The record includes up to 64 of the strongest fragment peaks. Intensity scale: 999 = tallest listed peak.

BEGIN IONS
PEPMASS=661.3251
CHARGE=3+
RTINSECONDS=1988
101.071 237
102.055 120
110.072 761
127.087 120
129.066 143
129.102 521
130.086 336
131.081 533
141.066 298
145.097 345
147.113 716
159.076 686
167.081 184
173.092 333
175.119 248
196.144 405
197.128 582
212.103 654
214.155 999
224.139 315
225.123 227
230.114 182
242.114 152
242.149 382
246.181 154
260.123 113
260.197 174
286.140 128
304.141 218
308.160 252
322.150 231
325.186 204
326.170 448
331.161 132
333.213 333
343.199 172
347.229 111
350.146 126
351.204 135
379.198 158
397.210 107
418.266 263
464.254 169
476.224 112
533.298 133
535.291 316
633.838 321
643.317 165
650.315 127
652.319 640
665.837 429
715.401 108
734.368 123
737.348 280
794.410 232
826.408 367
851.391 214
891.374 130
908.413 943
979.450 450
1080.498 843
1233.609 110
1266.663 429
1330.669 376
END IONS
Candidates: {"ASATPSHPPTQQM[Oxidation]VDASIK": "high"}
Chemical formula: C83H136N24O30S
Share of listed intensity explained: 45%
Backbone bonds with an ion: 11 of 18
Order not fixed by the main ion series: A1-S2, P5-S6, P9-V14
Annotation: imm(Q) at 101.071, imm(H) at 110.072, y_1-H2O at 129.102, y_1-NH3 at 130.086, a_2 at 131.081, b_2-H2O at 141.066, y_1 at 147.113, b_2 at 159.076, b_3-H2O at 212.103, b_3 at 230.114, internal SAT-H2O at 242.114, internal SAT at 260.123, y_2 at 260.197, internal TPS at 286.140, internal PSH-H2O at 304.141, internal PSH at 322.150, b_4 at 331.161, y_3 at 347.229, y_4 at 418.266, y_5 at 533.298, y_12-CH4SO(2+) at 633.838, y_12(2+) at 665.837, y_7-CH4SO at 715.401, y_13(2+) at 734.368, y_15-CH4SO(2+) at 794.410, y_15(2+) at 826.408, y_11 at 1233.609, y_12-CH4SO at 1266.663, y_12 at 1330.669

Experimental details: Sample species: Drosophila melanogaster. Cleaved with trypsin. Acquisition details: instrument Q Exactive, fragmentation HCD.